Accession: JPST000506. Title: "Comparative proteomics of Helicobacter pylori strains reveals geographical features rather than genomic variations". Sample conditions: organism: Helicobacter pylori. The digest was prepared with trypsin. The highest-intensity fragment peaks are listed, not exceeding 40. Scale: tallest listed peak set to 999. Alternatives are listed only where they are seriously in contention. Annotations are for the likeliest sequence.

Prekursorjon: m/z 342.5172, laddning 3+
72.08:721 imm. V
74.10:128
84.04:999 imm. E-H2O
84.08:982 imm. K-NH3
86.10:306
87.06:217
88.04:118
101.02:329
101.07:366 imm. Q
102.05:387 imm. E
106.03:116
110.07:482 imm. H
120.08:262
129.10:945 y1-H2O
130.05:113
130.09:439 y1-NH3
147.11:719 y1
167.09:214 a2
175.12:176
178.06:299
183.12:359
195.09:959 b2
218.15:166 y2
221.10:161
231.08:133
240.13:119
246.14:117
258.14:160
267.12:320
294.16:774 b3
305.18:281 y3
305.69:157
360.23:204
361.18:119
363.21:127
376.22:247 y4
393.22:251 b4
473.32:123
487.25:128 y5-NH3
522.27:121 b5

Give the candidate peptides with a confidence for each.
GHVVEQASAK
ID confidence: confident, 99%

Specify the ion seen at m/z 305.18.
m/z 305.18 is due to y3, that is, the last 3 residues (SAK), charge 1+.

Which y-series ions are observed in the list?
y1, y2, y3 and y4.